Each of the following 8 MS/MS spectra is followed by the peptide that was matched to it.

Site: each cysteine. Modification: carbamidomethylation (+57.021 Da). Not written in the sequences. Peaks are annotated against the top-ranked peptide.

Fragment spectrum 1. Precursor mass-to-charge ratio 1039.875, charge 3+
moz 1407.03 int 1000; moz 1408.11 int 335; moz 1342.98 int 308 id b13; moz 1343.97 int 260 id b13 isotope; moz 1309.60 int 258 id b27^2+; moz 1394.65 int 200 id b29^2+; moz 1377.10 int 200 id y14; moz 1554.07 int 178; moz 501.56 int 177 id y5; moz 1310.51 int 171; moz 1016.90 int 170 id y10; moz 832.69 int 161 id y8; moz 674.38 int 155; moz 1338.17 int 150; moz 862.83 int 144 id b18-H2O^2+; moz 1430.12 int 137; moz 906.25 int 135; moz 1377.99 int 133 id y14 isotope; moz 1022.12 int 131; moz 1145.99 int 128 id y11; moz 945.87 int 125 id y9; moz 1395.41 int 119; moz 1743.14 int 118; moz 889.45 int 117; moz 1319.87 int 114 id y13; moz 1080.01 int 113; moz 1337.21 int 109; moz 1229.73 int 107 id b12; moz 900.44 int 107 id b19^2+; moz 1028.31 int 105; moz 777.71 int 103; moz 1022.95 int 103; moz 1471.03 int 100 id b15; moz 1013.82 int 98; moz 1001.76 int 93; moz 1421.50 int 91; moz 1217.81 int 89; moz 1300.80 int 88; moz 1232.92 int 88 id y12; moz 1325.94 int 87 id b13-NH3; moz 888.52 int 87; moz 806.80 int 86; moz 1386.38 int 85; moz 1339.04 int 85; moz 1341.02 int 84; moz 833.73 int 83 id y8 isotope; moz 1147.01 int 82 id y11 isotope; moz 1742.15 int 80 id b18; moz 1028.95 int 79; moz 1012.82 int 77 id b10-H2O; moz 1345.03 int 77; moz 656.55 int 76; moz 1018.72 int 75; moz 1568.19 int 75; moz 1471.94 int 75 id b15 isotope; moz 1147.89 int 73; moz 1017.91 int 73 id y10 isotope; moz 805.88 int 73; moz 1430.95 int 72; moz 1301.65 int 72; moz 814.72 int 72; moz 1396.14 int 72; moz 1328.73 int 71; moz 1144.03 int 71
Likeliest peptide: LFNAPVGDSEQAIGAGTIGSSEAIM(+15.99)LAGLALK
Match confidence: 90%
Chemical formula: C136H225N35O46S
Intensity explained: 39%
Cleavages seen: 12 of 31

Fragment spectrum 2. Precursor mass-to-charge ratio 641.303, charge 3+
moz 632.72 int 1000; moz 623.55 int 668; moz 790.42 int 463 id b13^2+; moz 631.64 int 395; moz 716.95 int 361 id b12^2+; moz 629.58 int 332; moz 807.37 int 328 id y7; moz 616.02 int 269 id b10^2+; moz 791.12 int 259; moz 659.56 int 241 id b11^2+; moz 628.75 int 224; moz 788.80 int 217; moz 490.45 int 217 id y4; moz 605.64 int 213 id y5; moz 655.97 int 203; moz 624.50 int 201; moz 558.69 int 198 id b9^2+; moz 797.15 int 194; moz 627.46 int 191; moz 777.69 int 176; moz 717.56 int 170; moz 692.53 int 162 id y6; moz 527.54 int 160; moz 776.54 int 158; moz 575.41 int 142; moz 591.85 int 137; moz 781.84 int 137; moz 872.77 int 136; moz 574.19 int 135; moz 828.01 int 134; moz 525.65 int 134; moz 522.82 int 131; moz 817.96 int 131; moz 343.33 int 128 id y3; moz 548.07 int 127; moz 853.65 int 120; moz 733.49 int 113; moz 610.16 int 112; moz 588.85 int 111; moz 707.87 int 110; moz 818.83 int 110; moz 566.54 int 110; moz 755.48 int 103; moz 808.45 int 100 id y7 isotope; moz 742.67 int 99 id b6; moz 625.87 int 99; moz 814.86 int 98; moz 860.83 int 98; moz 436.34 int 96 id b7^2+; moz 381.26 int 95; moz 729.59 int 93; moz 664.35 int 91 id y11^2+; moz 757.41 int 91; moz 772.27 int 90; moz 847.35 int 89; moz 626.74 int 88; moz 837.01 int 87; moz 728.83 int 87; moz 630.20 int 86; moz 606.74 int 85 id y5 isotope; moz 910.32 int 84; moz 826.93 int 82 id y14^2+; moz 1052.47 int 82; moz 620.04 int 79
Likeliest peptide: LRPVEFEDEDSDFPAR
Match confidence: 99%
Chemical formula: C84H124N22O30
Intensity explained: 28%
Cleavages seen: 9 of 15

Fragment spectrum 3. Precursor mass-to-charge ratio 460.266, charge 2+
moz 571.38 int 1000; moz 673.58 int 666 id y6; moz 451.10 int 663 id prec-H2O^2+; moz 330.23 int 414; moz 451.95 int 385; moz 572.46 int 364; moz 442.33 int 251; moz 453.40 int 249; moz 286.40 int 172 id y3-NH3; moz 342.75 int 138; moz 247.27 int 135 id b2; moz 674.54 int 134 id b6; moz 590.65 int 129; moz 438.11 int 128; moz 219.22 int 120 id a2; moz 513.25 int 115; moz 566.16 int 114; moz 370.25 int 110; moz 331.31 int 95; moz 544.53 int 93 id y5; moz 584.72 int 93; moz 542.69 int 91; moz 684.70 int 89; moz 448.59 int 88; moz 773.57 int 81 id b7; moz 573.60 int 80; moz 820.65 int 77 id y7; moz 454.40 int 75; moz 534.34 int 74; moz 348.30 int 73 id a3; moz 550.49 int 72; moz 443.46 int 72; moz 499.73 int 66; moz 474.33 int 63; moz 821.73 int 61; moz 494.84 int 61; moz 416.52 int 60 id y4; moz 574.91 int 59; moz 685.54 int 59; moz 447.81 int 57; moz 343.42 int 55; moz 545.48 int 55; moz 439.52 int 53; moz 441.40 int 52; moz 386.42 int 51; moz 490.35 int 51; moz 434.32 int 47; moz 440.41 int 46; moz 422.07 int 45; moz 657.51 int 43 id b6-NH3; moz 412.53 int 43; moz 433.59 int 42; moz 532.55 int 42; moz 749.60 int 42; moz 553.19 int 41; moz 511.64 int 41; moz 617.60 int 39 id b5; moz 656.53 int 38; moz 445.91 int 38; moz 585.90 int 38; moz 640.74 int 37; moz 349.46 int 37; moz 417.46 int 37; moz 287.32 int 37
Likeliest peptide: VFEQLGVK
Match confidence: 99%
Chemical formula: C43H70N10O12
Intensity explained: 30%
Cleavages seen: 7 of 7

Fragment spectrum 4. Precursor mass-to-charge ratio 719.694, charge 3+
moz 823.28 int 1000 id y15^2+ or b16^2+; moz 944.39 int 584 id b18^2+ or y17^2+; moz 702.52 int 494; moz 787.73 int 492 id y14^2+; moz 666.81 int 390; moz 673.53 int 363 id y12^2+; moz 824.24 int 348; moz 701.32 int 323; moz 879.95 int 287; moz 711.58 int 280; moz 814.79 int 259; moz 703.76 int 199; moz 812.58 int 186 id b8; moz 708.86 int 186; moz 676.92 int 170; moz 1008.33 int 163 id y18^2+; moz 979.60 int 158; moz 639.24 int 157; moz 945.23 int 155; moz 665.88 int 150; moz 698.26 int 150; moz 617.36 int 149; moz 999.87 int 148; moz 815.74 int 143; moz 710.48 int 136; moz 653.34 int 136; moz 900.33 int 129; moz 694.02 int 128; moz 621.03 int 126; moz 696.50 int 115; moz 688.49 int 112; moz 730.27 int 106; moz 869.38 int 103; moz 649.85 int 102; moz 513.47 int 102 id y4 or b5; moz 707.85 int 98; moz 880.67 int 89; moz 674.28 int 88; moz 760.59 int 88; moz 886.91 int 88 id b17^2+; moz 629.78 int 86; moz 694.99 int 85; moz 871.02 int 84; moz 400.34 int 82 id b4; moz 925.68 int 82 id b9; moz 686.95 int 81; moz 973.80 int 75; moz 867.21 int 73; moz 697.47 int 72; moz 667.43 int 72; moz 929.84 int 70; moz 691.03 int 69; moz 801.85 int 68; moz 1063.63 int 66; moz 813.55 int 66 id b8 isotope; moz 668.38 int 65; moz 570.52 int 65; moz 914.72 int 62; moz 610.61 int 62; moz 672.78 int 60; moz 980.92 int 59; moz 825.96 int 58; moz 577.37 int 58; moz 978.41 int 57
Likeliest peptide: AAQEIADIINGHINPSKDNH
Match confidence: 99%
Chemical formula: C91H145N29O32
Intensity explained: 31%
Cleavages seen: 6 of 19
Protein match: Uncharacterized protein (SELMODRAFT_428388, D8T2M9)

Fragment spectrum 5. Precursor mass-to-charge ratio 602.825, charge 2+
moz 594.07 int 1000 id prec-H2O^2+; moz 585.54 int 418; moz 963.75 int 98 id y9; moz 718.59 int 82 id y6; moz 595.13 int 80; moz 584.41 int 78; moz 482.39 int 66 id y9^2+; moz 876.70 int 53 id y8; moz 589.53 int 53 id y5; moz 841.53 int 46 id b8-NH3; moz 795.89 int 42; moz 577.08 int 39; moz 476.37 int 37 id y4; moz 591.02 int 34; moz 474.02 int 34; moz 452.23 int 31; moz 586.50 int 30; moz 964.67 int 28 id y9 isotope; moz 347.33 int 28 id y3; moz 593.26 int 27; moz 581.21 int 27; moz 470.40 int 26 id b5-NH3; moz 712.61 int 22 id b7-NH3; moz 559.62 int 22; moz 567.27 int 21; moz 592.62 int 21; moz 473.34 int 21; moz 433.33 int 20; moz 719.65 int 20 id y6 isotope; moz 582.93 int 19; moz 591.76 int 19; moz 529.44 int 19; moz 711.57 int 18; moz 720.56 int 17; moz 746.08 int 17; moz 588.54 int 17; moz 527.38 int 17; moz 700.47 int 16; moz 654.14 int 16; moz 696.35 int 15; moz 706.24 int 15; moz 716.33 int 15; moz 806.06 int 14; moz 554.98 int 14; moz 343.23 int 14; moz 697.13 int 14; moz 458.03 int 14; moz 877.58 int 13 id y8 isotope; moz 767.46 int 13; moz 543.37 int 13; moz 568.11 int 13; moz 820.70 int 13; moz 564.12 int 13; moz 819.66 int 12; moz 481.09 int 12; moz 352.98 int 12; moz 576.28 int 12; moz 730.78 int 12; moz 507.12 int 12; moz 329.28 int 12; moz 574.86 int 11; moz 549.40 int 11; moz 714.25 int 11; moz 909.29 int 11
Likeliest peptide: QISGTELESLK
Match confidence: 99%
Chemical formula: C51H89N13O20
Intensity explained: 52%
Cleavages seen: 6 of 10

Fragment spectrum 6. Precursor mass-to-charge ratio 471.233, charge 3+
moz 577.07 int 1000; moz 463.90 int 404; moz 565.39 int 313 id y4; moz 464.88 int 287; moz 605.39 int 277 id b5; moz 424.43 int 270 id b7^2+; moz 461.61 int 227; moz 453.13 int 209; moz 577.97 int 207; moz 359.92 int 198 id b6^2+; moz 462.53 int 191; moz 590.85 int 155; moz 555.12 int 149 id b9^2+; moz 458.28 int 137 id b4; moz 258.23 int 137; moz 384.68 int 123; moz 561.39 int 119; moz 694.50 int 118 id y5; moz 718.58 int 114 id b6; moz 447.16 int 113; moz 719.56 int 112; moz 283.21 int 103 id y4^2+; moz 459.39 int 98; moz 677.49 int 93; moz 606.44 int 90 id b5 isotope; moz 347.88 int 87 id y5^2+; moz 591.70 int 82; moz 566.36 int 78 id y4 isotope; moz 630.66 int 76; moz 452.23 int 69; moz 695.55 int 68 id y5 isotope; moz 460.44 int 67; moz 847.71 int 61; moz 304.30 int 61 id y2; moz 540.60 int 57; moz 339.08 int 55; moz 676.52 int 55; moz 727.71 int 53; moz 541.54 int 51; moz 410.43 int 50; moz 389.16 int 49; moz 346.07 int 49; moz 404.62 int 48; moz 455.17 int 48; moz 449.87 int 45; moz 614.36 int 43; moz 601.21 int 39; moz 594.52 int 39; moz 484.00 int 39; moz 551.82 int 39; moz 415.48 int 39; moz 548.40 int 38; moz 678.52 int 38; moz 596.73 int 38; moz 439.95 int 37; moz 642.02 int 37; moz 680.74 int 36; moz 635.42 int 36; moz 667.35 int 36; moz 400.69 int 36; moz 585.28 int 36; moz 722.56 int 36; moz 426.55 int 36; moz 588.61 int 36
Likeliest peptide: KAEEFLENFER
Match confidence: 99%
Chemical formula: C63H94N16O21
Intensity explained: 29%
Cleavages seen: 5 of 10
Protein match: DUF1995 domain-containing protein (SELMODRAFT_429956, D8T7W0)

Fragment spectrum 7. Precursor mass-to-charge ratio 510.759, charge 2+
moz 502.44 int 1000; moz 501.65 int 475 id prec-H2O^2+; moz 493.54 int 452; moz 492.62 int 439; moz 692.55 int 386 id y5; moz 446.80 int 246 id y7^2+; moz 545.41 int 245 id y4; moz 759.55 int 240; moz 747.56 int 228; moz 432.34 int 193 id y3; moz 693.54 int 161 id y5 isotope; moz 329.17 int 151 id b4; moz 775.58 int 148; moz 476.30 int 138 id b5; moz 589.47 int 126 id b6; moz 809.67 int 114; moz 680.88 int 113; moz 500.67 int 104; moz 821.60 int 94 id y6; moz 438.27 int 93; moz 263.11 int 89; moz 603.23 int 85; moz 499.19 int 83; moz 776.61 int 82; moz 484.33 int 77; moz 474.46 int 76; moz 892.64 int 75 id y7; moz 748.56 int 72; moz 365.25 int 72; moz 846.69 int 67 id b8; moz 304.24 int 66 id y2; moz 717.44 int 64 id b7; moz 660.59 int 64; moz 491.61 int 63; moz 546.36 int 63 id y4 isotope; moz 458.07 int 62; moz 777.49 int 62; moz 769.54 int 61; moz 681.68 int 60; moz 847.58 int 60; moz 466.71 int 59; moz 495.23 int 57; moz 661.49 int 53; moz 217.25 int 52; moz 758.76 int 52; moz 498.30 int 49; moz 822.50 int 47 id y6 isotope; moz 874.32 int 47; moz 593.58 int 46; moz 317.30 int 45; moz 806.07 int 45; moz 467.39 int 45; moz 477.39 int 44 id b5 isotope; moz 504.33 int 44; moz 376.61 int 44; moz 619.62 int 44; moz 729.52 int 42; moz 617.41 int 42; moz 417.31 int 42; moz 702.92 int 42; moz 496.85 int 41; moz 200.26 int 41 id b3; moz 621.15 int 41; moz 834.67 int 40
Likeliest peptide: GAAEFIQER
Match confidence: 99%
Chemical formula: C44H69N13O15
Intensity explained: 35%
Cleavages seen: 7 of 8

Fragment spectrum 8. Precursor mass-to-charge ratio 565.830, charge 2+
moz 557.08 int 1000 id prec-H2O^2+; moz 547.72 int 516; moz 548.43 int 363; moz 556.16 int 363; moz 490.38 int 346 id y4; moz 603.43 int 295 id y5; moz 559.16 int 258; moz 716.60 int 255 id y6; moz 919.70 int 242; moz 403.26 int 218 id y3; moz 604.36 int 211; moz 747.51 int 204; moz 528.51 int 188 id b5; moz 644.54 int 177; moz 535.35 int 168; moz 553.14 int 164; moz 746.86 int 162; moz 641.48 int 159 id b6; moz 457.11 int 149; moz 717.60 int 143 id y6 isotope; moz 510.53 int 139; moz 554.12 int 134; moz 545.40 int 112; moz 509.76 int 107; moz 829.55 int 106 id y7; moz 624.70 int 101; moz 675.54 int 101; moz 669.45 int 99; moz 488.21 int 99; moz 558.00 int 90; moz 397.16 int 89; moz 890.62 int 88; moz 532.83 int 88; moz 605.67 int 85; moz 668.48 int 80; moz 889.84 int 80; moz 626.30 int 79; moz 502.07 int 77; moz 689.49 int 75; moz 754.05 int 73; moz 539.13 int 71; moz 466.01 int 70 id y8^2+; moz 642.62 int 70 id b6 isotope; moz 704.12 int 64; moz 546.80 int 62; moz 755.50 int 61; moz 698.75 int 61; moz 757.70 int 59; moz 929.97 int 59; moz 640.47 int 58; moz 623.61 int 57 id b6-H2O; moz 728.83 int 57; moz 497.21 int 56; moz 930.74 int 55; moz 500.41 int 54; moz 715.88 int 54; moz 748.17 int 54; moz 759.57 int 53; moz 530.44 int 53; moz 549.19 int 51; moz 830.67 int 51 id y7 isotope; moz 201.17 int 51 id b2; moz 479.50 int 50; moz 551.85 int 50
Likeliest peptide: LSTLLISNNR
Match confidence: 99%
Chemical formula: C48H87N15O16
Intensity explained: 34%
Cleavages seen: 6 of 9

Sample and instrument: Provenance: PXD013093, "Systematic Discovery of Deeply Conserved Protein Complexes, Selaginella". Source organism: Selaginella moellendorffii. The peptides result from digestion with trypsin. MS instrument: Orbitrap Fusion Lumos. Expect fragment mass errors of up to 0.5 m/z.